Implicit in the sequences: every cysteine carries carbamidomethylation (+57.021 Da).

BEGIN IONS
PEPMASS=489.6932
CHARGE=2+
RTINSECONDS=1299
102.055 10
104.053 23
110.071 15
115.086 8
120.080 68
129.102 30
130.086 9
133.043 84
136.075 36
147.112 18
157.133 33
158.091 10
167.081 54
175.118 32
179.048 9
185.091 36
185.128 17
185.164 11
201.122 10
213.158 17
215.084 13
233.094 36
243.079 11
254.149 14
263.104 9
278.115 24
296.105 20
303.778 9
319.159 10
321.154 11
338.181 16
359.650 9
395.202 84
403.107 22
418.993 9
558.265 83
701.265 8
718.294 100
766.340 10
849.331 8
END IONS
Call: EMCYGYR
Chance of being right: 99%
Other contenders: nothing close
Theoretical neutral mass: 977.3735 Da; Mass error: -1.7 ppm; Explained intensity: 56%; Cleavages seen: 6 of 6; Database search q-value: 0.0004; Source protein: Proteasome subunit beta (LOC116299225, A0A6P8I584); Location: 113-119
Fragment assignments: {"a1+": 102.055, "M immonium": 104.053, "C(cam) immonium": 133.043, "Y immonium": 136.075, "y1-NH3+": 158.091, "y1+": 175.118, "a2+": 233.094, "b2-H2O+": 243.079, "y2-NH3+": 321.154, "y2+": 338.181, "y5++": 359.650, "y3+": 395.202, "b3-H2O+": 403.107, "y4+": 558.265, "y5-NH3+": 701.265, "y5+": 718.294, "y6+": 849.331}

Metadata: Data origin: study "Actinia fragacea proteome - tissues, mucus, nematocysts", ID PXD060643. The biological material was derived from Actinia fragacea. Conditions of this sample: extract: SDT buffer protein extract, trypsin digest. Digest: trypsin. The mass spectrometer used was Q Exactive HF, with HCD as the fragmentation method.